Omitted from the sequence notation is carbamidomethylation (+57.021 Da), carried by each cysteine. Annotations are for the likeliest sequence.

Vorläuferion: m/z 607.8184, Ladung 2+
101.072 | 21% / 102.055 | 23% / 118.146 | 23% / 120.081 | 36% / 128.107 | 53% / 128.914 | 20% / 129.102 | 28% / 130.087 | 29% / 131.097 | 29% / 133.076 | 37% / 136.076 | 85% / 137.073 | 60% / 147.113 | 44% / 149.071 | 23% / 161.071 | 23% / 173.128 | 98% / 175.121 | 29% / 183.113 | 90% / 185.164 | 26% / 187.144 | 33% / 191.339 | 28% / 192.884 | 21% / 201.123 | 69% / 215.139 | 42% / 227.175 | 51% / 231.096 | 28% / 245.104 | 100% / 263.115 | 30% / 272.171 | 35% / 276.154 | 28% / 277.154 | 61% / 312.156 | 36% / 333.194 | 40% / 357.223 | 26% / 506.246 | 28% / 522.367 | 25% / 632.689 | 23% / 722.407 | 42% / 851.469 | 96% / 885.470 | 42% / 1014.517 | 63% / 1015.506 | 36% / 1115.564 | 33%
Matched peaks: 147.113 -> y1+; 276.154 -> y2+; 722.407 -> y6+; 885.470 -> y7+; 1014.517 -> y8+; 1115.564 -> y9+; 201.123 -> b2+; 129.102 -> y1-H2O+; 130.087 -> y1-NH3+; 183.113 -> b2-H2O+; 312.156 -> b3-H2O+; 173.128 -> a2+; 102.055 -> imm. E; 136.076 -> imm. Y
Possible identities: {"VTEYIGYLEK": "high"}
Theoretical neutral mass: 1213.6231 Da | Mass error: -0.7 ppm | Explained intensity: 40% | Bond coverage: 6 of 9 | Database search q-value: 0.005 | Neutral mass: 1213.622 Da | Residues whose order the peaks leave open: I5-L8

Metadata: Sample species: Physcomitrium patens. Recorded for this sample: material: protonema; treatment: high light; time: 1 h; mixed genotypes: wild type background (plastid roGFP2 sensor line) and gr1 knockout. Digestion: trypsin. Spectra from Q Exactive, fragmentation method HCD.